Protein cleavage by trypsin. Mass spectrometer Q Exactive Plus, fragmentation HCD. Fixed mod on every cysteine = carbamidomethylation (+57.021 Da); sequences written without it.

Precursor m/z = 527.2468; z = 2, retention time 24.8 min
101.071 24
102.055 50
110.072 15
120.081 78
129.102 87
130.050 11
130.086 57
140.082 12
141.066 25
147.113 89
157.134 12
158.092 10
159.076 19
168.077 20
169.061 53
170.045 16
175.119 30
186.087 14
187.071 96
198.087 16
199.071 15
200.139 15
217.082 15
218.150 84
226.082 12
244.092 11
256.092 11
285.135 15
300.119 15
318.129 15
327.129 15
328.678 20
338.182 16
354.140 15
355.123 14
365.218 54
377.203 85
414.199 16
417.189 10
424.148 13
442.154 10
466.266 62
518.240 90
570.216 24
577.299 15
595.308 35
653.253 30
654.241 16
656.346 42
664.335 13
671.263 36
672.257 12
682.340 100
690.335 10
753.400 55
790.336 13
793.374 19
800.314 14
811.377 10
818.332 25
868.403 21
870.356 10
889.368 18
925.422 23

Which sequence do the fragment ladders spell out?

Charge 2+ and m/z 527.2468 put the neutral mass of the precursor at 1052.479 Da.

y ladder from the C-terminus, baseline water + proton = 19.018:
y1 147.113: +128.095 = K
y2 218.150: +71.037 = A
y3 365.218: +147.068 = F
y4 466.266: +101.048 = T
y5 595.308: +129.042 = E
y6 682.340: +87.032 = S
y7 811.377: +129.037 = E
y8 868.403: +57.026 = G
y9 925.422: +57.019 = G
From the last y ion to the intact peptide (MH+): 128.06 = Q

Answer: the peptide is QGGESETFAK, with calculated mass 1052.477 Da.

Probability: 99%
Peaks accounted for: a1 = 101.071; imm(E) = 102.055; imm(F) = 120.081; y1-18 = 129.102; y1-17 = 130.086; y1 = 147.113; a2 = 158.092; int GE-28 = 159.076; b2-18 = 168.077; b2-17 = 169.061; b2 = 186.087; int GE = 187.071; int ES-18 = 199.071; y2-18 = 200.139; int ES = 217.082; y2 = 218.150; b3-17 = 226.082; int GGE = 244.092; int SET-18 = 300.119; int SET = 318.129; b4-18 = 354.140; b4-17 = 355.123; y3 = 365.218; b5-17 = 442.154; y4 = 466.266; precursor-18^2 = 518.240; b6-18 = 570.216; y5-18 = 577.299; y5 = 595.308; y6-18 = 664.335; b7-18 = 671.263; y6 = 682.340; y7-18 = 793.374; y7 = 811.377; b8-18 = 818.332; y8 = 868.403; b9-18 = 889.368; y9 = 925.422